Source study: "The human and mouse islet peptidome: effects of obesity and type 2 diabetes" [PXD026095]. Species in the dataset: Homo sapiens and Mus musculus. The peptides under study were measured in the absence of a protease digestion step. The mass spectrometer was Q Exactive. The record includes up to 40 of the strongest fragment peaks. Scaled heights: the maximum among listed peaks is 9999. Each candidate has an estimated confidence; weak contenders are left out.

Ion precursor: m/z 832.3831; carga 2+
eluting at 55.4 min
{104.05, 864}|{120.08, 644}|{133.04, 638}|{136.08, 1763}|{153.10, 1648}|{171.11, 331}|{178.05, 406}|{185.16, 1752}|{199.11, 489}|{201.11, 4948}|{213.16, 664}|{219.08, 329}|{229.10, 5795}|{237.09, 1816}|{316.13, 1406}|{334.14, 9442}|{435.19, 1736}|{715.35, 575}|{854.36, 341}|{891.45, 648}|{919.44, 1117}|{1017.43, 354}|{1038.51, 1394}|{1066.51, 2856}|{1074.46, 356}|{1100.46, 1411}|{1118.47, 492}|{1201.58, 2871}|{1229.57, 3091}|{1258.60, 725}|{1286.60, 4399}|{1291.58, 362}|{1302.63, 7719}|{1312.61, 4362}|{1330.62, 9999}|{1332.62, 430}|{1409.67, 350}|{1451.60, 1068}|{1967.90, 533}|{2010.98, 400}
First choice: LVC(cam)GERGFFYTPMS (confidence 99%)
Mods: carbamidomethylation on C3 | Molecular formula: C75H110N18O21S2 | Calculated mass: 1662.7534 Da | Precursor error: -1.1 ppm | Share of listed intensity explained: 86% | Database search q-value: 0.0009 | Observed mass: 1662.752 Da
Peak assignments:
{104.05, 864} M immonium|{120.08, 644} F immonium|{133.04, 638} C(cam) immonium|{136.08, 1763} Y immonium|{153.10, 1648} n/a|{171.11, 331} internal-TP-CO|{178.05, 406} n/a|{185.16, 1752} a2|{199.11, 489} internal-TP|{201.11, 4948} internal-PM-CO|{213.16, 664} b2|{219.08, 329} y2-H2O|{229.10, 5795} internal-PM|{237.09, 1816} y2|{316.13, 1406} y3-H2O|{334.14, 9442} y3|{435.19, 1736} y4|{715.35, 575} b6|{854.36, 341} n/a|{891.45, 648} a8|{919.44, 1117} b8|{1017.43, 354} n/a|{1038.51, 1394} a9|{1066.51, 2856} b9|{1074.46, 356} n/a|{1100.46, 1411} n/a|{1118.47, 492} n/a|{1201.58, 2871} a10|{1229.57, 3091} b10|{1258.60, 725} n/a|{1286.60, 4399} n/a|{1291.58, 362} y11|{1302.63, 7719} a11|{1312.61, 4362} b11-H2O|{1330.62, 9999} b11|{1332.62, 430} n/a|{1409.67, 350} b12-H2O|{1451.60, 1068} y12|{1967.90, 533} n/a|{2010.98, 400} n/a